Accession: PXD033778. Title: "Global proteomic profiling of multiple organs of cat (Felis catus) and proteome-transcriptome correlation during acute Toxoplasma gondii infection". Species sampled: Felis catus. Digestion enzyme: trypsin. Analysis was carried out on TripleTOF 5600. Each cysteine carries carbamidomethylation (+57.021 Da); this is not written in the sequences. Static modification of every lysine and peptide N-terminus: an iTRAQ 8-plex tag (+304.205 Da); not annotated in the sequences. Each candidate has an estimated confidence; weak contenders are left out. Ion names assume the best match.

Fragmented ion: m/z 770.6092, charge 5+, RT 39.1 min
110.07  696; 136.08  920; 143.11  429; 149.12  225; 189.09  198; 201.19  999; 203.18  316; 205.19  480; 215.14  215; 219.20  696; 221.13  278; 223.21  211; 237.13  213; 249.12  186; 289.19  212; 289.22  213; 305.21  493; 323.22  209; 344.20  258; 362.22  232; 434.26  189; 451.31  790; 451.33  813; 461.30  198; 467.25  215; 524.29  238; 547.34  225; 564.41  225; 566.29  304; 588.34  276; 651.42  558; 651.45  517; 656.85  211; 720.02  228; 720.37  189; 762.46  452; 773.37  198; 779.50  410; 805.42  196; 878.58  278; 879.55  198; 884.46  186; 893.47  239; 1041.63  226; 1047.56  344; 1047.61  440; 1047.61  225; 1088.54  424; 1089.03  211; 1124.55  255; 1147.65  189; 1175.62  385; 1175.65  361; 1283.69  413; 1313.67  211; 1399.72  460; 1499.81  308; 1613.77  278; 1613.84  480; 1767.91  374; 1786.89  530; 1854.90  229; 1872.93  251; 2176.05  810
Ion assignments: 136.08 immonium Y | 2176.05 b17 | 451.31 y1 | 110.07 immonium H | 651.42 y3 | 305.21 whole tag | 1613.84 b11 | 1399.72 b9 | 762.46 y4-NH3 | 1088.54 b17(2+) | 779.50 y4 | 1175.62 b7 | 1767.91 b13-H2O | 1047.56 b6 | 1872.93 b14 | 893.47 b13(2+) | 524.29 b6(2+) | 1854.90 b14-H2O | 1041.63 y6 | 467.25 b9(3+) | 656.85 b8(2+) | 1147.65 a7 | 884.46 b13-H2O(2+)
Likeliest peptide: SRQELEQHSVDTASTSDAVTFITYVQSLK
Certainty: probable, 90%
Elemental formula: C153[13C]14H270N44[15N]2O57
Mass error: +1.1 ppm
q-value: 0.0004
Protein: AAA+ ATPase domain-containing protein (DYNC1H1, A0ABI7XU61)
Precursor neutral mass: 3848.010 Da
Residues the ladder does not order: S1-E6, V10-D11, T12-A13, T15-D17, A18-T23, Y24-V25, S27-L28